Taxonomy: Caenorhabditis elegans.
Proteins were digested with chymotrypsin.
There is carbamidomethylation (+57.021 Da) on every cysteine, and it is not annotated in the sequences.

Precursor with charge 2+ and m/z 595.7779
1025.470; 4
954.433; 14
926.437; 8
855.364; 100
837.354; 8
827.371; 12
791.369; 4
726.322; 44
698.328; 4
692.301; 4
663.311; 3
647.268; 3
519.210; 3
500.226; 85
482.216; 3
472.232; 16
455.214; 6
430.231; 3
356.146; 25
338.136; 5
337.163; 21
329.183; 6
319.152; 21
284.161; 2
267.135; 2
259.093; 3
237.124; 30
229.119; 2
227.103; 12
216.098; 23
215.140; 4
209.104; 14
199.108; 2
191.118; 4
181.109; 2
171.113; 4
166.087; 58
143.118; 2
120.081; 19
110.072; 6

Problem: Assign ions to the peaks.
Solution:
166.087 → y1 +F
237.124 → y2 +A
209.104 → b2 +HA
337.163 → b3 +Q
500.226 → b4 +Y
726.322 → b6 +PE
855.364 → b7 +E
954.433 → b8 +V
1025.470 → b9 +A
319.152 → b3-H2O
482.216 → b4-H2O
837.354 → b7-H2O
181.109 → a2
472.232 → a4
698.328 → a6
827.371 → a7
926.437 → a8
143.118 → VA-CO internal
171.113 → VA internal
199.108 → PE-CO internal
227.103 → PE internal
229.119 → EV internal
259.093 → EE internal
338.136 → PEE-H2O internal
356.146 → PEE internal
455.214 → PEEV internal
519.210 → YPEE internal
110.072 → H immonium
120.081 → F immonium

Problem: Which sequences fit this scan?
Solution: HAQYPEEVAF
Confidence in the match: 0.99